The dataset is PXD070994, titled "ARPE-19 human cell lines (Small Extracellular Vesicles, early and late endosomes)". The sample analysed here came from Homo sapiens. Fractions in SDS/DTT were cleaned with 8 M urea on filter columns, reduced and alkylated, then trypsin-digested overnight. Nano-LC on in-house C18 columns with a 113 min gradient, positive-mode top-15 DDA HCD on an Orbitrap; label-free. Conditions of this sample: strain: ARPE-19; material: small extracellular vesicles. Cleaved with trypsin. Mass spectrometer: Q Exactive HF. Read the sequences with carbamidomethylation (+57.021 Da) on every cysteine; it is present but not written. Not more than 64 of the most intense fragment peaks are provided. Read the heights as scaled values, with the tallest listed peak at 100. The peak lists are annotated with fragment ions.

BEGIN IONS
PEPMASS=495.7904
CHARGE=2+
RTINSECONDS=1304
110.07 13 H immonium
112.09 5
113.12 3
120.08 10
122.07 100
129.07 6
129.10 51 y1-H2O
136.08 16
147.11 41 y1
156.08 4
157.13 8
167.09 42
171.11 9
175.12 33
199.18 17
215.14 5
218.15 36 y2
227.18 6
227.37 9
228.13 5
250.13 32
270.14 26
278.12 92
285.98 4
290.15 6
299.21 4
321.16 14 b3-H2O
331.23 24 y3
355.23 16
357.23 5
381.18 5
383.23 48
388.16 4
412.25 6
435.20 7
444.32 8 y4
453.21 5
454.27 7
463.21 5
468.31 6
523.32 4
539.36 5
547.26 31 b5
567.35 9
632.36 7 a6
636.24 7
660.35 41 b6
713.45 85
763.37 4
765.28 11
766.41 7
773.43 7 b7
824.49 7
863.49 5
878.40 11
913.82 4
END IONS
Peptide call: D(-18.01)IQHAILAK
Est. probability: 0.85
PTMs: dehydration on D1; Elemental formula: C45H75N13O12; Monoisotopic mass: 989.5658 Da; Precursor mass error: +0.4 ppm; Explained intensity: 28%; Bonds covered: 4 of 8; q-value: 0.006; Protein: 17-beta-hydroxysteroid dehydrogenase type 2 (HSD17B2, P37059); Taxon: Homo sapiens; Order not fixed by the main ion series: D1-A5